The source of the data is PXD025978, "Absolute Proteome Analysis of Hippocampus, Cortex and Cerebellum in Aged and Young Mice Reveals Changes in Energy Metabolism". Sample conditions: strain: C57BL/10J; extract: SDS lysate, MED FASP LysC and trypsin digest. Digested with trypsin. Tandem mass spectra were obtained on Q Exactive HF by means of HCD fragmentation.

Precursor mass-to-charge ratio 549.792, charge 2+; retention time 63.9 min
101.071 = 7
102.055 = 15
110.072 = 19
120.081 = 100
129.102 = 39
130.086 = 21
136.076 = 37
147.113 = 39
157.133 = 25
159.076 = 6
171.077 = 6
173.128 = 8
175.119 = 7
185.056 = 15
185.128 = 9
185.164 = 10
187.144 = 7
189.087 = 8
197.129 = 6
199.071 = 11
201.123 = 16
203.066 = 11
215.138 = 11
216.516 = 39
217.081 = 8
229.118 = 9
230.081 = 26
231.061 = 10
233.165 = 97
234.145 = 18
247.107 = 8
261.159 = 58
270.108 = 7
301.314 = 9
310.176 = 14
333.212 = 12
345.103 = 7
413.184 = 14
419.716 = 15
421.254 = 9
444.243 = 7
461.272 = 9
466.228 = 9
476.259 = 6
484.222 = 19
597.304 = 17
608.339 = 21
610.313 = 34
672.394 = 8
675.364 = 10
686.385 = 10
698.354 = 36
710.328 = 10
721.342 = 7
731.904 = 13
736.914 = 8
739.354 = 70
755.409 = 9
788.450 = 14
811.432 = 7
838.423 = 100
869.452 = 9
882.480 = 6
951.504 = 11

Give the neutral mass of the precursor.
1097.569 Da [(m/z − 1.00728) × 2].

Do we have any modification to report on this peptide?
No, none to report.

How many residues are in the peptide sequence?
9 residues long.

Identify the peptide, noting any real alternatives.
FLVECFRGK - 0.99

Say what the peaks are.
imm E 102.055 | imm F 120.081 | y1-H2O 129.102 | y1-NH3 130.086 | y1 147.113 | internal VE-CO 201.123 | internal VE 229.118 | a2 233.165 | b2 261.159 | y7^2 419.716 | y8^2 476.259 | y5 610.313 | b6-H2O 721.342 | b6 739.354 | y7 838.423 | y8 951.504
Probably mixed in: DDNFFQVSK, 2+, precursor 550.26. Ions: b2 231.061 | y2 234.145 | y3 333.212 | b3 345.103 | y4 461.272 | y5 608.339 | y6 755.409 | y7 869.452